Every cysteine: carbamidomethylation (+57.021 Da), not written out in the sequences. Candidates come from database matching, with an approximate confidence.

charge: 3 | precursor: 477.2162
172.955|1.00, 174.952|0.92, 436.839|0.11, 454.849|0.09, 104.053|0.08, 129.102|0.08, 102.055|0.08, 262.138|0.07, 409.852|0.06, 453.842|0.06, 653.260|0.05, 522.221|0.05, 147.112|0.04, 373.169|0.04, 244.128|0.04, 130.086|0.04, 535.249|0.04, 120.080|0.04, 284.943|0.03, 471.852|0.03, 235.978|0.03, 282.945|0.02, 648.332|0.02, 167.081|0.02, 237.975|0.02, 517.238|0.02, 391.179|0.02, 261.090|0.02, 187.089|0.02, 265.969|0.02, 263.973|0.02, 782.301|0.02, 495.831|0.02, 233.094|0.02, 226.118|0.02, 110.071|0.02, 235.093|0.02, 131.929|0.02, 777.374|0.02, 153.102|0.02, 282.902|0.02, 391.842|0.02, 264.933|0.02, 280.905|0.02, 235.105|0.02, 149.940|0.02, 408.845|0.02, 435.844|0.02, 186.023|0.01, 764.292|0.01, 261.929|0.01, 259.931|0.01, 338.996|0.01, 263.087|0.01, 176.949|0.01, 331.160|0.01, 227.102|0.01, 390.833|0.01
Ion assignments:
ion	m/z
y(1)	147.112
y(2)	262.138
y(3)	391.179
y(4)	522.221
y(5)	653.260
y(6)	782.301
b(2)	244.128
b(5)	535.249
b(6)	648.332
b(7)	777.374
y(1)-H2O	129.102
y(1)-NH3	130.086
y(3)-H2O	373.169
y(3)-H2O++	187.089
y(6)-H2O	764.292
b(2)-H2O	226.118
b(2)-NH3	227.102
b(5)-H2O	517.238
Imm-E	102.055
Imm-M	104.053
Imm-F	120.080
Peptide call: KDFGSLEMMEDK [secure]
Modifications: none
Elemental formula: C60H96N14O22S2
Theoretical neutral mass: 1428.6265 Da
Precursor mass error: +0.2 ppm
Matched intensity: 23%
Backbone bonds with an ion: 8 of 11
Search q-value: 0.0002
Protein match: Superoxide dismutase (Bm13778, A0A0K0IYY8)
Stretches of unproven order: K1-D2, F3-S5

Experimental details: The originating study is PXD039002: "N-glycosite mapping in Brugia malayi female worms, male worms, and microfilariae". Sample source (organism): Brugia malayi. Experimental condition: material: whole worms; time: adult male; treatment: PNGase F deglycosylation in 18O water; extract: total tryptic peptides (no enrichment). Protease: trypsin. Instrument = Q Exactive.